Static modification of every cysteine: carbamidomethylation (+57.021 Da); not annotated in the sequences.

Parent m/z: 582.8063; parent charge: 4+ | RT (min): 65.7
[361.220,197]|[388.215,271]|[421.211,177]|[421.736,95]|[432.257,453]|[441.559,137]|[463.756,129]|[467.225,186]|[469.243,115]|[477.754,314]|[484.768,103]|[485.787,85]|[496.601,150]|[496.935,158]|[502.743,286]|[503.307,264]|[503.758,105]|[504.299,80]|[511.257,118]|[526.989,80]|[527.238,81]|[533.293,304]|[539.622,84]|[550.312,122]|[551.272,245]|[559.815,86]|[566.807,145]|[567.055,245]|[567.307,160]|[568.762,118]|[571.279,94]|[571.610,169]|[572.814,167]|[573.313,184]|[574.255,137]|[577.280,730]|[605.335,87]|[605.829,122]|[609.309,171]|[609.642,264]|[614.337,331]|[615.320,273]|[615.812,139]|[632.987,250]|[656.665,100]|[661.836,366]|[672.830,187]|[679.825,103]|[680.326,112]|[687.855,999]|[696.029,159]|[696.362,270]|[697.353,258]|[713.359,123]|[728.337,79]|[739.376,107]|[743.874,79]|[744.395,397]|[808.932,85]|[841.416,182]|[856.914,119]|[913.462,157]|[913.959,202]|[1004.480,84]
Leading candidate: IEREGQQLM[+15.9949]QEKPELAASVR (confident)
Chemical formula: C97H166N30O34S
Calculated monoisotopic mass: 2327.1903 Da
Mass error: +2.5 ppm
Bond coverage: 12 of 19
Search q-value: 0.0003
Source protein: Spectrin beta chain (Sptbn4, Q8VIE5)
Position in protein: 1359-1378
Organism: Mus musculus
Annotation: {"y3": 361.220, "b7^2+": 421.211, "y8^2+": 421.736, "y4": 432.257, "b8-NH3^2+": 469.243, "b8^2+": 477.754, "y9^2+": 485.787, "y13^3+": 496.601, "y13^3+ isotope": 496.935, "y10^2+": 550.312, "b9^2+": 551.272, "precursor-CH4SO^4+": 566.807, "precursor-CH4SO^4+ isotope": 567.055, "precursor-CH4SO^4+ 2nd isotope": 567.307, "b14^3+": 571.610, "y11-H2O^2+": 605.335, "y11-NH3^2+": 605.829, "b15^3+": 609.309, "b15^3+ isotope": 609.642, "y11^2+": 614.337, "b16^3+": 632.987, "b17^3+": 656.665, "b11^2+": 679.825, "b11^2+ isotope": 680.326, "y12^2+": 687.855, "y18^3+": 696.029, "y18^3+ isotope": 696.362, "b6": 713.359, "b12^2+": 743.874, "y13^2+": 744.395, "b7": 841.416, "b14^2+": 856.914, "b15^2+": 913.462, "b15^2+ isotope": 913.959}

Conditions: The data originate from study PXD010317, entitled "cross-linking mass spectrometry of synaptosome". Sample organism: Mus musculus. Sample conditions: run type: fraction series; strain: C57BL/6; material: hippocampus; extract: synaptosome fraction; treatment: DSSO cross-linking; fraction: SCX fraction 18. Proteins were proteolysed with trypsin. Run on LTQ Orbitrap Elite, fragmented with CID.